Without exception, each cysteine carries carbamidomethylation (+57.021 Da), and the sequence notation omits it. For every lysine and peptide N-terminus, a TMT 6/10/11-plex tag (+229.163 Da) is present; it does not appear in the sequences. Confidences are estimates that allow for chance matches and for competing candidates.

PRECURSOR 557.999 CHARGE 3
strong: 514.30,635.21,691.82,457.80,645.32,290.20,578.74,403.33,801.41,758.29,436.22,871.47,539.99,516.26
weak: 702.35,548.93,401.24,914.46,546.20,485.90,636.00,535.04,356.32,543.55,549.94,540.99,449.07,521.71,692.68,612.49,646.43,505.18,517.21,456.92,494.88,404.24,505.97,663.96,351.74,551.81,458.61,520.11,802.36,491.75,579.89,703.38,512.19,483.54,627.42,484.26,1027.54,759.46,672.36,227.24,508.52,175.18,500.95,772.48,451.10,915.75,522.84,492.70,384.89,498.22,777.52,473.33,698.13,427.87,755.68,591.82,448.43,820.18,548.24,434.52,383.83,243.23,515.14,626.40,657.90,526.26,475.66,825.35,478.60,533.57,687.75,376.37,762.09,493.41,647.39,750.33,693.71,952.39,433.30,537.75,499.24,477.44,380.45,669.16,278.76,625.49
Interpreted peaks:
mz,ion
290.20,y2+
351.74,b5++
401.24,b6++
403.33,y3+
404.24,y3+ 13C
436.22,y7++
457.80,b7++
485.90,y8++
498.22,y4-H2O+
505.18,b8-H2O++
514.30,b8++
516.26,y4+
578.74,b9++ or y10++
635.21,b10++
645.32,y5+
646.43,y5+ 13C
691.82,b11++
702.35,b5+
703.38,b5+ 13C
758.29,y6+
759.46,y6+ 13C
801.41,b6+
802.36,b6+ 13C
871.47,y7+
914.46,b7+
1027.54,b8+
Proposed sequence: SLSGQVLIELLDR
Confidence: 99%
Not ruled out: nothing close
Molecular formula: C71[13C]4H131N18[15N]O23
Calculated mass: 1670.9770 Da
Intensity explained: 65%
Bonds covered: 7 of 12
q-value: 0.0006
Protein: Ribosomal RNA-processing protein 42 (PAPYR_3831, A0ABQ8URE8)
Residues: 325-337
Species: Paratrimastix pyriformis

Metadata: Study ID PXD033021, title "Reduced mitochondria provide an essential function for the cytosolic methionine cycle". Species: Paratrimastix pyriformis. Experimental condition: material: cells; tmt channels: differential centrifugation subcellular fractions (LOPIT). Proteolytic enzyme: trypsin. Data were collected with CID fragmentation on Orbitrap Fusion. MS2 resolution: low (0.5 m/z tolerance).